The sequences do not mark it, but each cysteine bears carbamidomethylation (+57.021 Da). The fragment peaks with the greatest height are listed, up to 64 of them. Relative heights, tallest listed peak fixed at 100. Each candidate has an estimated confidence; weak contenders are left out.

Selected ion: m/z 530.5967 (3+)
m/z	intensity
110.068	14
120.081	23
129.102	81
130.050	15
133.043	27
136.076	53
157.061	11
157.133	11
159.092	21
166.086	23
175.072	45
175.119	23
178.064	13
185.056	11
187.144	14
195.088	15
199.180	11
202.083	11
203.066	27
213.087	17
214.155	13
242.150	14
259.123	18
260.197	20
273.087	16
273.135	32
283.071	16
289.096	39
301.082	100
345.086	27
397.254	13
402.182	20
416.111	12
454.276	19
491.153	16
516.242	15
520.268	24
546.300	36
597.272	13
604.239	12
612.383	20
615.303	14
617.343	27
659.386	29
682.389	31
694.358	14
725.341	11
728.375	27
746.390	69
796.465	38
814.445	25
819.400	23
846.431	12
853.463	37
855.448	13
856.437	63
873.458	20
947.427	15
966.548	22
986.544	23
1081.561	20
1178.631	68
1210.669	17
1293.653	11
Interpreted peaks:
immonium C(cam): 133.043
immonium Y: 136.076
a2: 175.072
b2-H2O: 185.056
b2: 203.066
y2: 260.197
b3-H2O: 345.086
y3: 397.254
int(CQI): 402.182
y4: 454.276
b4: 491.153
b5: 604.239
y5: 617.343
y11++: 694.358
y6-NH3: 728.375
y7-NH3: 856.437
y7: 873.458
y8: 986.544
y10-NH3: 1210.669
Likeliest peptide: DSCQIIQQYGHKL
Conf.: almost certain, 99%
Mods: only the fixed ones
Calculated mass: 1588.7668 Da
Error: +0.9 ppm
Explained intensity: 30%
Bonds covered: 8 of 12
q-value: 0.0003
Organism: Sordaria macrospora

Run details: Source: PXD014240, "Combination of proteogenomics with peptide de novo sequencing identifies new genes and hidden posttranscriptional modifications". This one is from Sordaria macrospora. Recorded for this sample: strain: R19027 (wild type); genotype: wild type; genome: PRJNA391581; material: mycelium; time: 7 days; medium: BMM liquid medium; method: trypsin digestion, pH 8. Digestion of the proteins employed trypsin.